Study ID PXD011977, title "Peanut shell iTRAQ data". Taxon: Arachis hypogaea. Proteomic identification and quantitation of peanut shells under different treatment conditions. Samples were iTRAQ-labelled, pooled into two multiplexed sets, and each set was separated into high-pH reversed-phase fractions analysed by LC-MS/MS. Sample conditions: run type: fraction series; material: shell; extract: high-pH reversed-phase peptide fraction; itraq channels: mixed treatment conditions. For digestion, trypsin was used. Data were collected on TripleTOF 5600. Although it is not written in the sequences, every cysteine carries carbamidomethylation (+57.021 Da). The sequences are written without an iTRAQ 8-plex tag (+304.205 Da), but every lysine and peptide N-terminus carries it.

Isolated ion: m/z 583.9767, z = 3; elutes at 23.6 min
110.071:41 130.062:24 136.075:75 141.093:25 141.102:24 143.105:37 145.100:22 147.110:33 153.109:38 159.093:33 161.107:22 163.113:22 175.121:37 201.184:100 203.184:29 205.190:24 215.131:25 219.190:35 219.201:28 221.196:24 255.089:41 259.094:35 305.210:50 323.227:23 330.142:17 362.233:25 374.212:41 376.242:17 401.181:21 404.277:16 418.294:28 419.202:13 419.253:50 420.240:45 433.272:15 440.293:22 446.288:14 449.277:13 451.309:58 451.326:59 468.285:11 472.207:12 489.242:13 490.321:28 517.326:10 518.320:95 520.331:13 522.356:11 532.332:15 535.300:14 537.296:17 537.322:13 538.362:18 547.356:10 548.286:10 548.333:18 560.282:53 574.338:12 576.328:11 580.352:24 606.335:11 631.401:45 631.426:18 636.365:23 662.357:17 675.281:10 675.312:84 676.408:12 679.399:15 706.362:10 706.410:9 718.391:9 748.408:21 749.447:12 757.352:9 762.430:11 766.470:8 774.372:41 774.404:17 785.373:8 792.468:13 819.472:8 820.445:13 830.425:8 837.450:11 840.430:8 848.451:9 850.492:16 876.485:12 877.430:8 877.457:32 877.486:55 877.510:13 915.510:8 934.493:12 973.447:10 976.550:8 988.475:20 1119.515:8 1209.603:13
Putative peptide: GGVIMDVVN[Deamidated]ADQAR (99%)
Modifications: deamidation on N9
Chemical formula: C66[13C]7H124N21[15N]O25S
Monoisotopic mass: 1748.9034 Da
Precursor mass error: +2.8 ppm
Matched intensity: 26%
Source protein: pyridoxal 5'-phosphate synthase (glutamine hydrolyzing) (Ahy_A10g051260, A0A444WX78)
Stretches of unproven order: Q12-A13
Marked peaks:
175.12  y1
362.23  b1
374.21  y3
419.25  b2
472.21  y4-NH3
489.24  y4
490.32  a3
518.32  b3
560.28  y5
631.40  b4
675.31  y6
757.35  y7-NH3
774.37  y7
877.49  b6
976.55  b7
988.48  y9
1119.52  y10